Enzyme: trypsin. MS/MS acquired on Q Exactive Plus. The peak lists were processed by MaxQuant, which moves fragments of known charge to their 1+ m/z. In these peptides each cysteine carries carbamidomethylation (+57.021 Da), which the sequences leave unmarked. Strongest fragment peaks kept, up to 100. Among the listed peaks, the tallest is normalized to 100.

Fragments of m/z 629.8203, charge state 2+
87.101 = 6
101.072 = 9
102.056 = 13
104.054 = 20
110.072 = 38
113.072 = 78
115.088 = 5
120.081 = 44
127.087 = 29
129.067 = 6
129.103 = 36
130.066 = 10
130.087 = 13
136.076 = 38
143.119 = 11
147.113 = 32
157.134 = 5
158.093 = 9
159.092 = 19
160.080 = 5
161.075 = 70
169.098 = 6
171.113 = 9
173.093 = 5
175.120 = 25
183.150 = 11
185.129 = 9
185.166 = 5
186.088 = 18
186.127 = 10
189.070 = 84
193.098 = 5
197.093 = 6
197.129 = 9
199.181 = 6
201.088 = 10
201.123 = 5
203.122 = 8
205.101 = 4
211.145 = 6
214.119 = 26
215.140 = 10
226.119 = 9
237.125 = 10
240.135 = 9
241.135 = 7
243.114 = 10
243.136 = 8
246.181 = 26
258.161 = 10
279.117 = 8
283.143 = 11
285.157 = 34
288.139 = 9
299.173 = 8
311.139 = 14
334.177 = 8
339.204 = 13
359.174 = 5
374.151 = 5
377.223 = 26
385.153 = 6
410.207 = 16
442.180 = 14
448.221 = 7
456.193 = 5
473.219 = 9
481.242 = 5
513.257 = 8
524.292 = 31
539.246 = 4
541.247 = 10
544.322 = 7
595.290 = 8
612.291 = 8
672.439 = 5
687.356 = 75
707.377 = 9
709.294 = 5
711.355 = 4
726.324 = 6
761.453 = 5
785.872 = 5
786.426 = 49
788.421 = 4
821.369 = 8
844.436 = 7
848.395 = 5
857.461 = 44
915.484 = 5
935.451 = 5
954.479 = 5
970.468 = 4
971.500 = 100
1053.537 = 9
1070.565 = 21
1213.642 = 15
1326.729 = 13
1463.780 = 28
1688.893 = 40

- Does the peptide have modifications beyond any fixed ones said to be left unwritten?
  None.

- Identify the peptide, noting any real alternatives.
  GMVNAVYFMVK
P(correct): 0.99
Lower-ranked matches: n/a

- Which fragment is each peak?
  104.05 immonium M | 120.08 immonium F | 129.10 y1-18 | 130.09 y1-17 | 136.08 immonium Y | 143.12 internal AV-28 | 147.11 y1 | 158.09 internal NA-28 | 161.08 a2 | 171.11 internal AV | 186.09 internal NA | 189.07 b2 | 214.12 internal VN | 246.18 y2 | 279.12 internal FM | 283.14 internal YF-28 | 285.16 internal VNA | 288.14 b3 | 311.14 internal YF | 334.18 internal AVY | 377.22 y3 | 385.15 b4-17 | 410.21 internal VYF | 442.18 internal YFM | 448.22 internal NAVY | 456.19 b5-17 | 473.22 b5 | 481.24 internal AVYF | 524.29 y4 | 541.25 internal VYFM | 687.36 y5 | 786.43 y6 | 857.46 y7 | 954.48 y8-17 | 971.50 y8 | 1070.57 y9